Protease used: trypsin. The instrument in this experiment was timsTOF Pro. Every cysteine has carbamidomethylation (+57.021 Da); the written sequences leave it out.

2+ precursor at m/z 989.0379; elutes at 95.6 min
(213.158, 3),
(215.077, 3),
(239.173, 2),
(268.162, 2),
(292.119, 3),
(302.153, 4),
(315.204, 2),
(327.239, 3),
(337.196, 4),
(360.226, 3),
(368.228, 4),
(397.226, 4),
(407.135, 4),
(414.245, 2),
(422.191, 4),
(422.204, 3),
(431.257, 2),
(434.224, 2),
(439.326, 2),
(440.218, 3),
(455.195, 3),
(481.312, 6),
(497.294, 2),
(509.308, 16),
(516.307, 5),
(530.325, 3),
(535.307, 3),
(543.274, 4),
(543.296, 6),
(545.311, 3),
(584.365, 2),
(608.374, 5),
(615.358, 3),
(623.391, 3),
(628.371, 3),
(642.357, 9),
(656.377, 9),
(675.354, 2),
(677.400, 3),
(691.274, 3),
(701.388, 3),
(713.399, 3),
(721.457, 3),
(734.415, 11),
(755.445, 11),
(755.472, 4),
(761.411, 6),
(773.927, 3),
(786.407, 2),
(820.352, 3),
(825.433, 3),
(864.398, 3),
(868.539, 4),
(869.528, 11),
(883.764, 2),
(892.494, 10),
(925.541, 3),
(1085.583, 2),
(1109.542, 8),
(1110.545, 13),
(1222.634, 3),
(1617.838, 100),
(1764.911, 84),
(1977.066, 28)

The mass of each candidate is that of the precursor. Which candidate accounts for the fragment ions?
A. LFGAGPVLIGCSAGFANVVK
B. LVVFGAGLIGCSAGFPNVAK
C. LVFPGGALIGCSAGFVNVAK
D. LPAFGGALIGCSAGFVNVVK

Candidate C. Counting the matched b and y ions gives 12 for A, 3 for B, 16 for C and 1 for D.

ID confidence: secure, 99%
Fragment ions: y4+ (431.257) | y5+ (530.325) | y6+ (677.400) | y7+ (734.415) | y9+ (892.494) | y11+ (1109.542) | y12+ (1222.634) | y17+ (1617.838) | y18+ (1764.911) | b2+ (213.158) | b3+ (360.226) | b7+ (642.357) | b8+ (755.445) | b9+ (868.539) | b10+ (925.541) | b11+ (1085.583) | precursor+ (1977.066) | internal-PGGALI (509.308)